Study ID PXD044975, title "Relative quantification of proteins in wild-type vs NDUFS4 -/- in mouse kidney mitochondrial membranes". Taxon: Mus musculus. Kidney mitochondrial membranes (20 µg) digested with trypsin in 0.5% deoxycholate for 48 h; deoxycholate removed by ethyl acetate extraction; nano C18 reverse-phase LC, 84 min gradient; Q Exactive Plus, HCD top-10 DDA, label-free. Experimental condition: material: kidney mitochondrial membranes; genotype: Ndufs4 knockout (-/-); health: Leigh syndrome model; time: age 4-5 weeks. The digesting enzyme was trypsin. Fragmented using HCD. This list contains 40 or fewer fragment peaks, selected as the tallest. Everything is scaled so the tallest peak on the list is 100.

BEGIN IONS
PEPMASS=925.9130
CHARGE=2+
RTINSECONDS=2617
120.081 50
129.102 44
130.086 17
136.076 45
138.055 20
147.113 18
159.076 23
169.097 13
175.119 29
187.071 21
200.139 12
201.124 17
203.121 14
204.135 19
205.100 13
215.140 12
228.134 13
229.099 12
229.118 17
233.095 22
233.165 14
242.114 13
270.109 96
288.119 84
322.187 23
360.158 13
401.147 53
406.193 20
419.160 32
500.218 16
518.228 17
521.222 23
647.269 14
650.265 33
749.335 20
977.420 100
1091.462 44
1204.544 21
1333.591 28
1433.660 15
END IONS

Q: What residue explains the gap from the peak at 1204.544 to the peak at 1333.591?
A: Gap 129.047: glutamate (E), residue mass 129.043.

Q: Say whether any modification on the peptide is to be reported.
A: None to report.

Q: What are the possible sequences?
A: DATMVEINPMVEDSDGK (confident, 99%)

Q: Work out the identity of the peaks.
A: y9 at 977.42, b3-H2O at 270.11, b3 at 288.12, b4-H2O at 401.15, y1-H2O at 129.10, y10 at 1091.46, y6 at 650.27, b4 at 419.16, y12 at 1333.59, y5 at 521.22, a2 at 159.08, TM internal at 233.10, y11 at 1204.54, b2 at 187.07, y7 at 749.34, y4 at 406.19, y2 at 204.14, y1 at 147.11, b5 at 518.23, y1-NH3 at 130.09, VE-CO internal at 201.12, VE internal at 229.12, b5-H2O at 500.22, b6 at 647.27, TM-CO internal at 205.10, MVE internal at 360.16, IN internal at 228.13, IN-CO internal at 200.14, PM internal at 229.10

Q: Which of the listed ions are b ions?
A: b2, b3, b4, b5 and b6.

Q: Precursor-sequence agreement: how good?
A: +2.2 ppm, based on a calculated m/z of 925.9110.

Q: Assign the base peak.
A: m/z: 977.420 | Ion: y9 | Description: the last 9 residues (PMVEDSDGK), charge 1+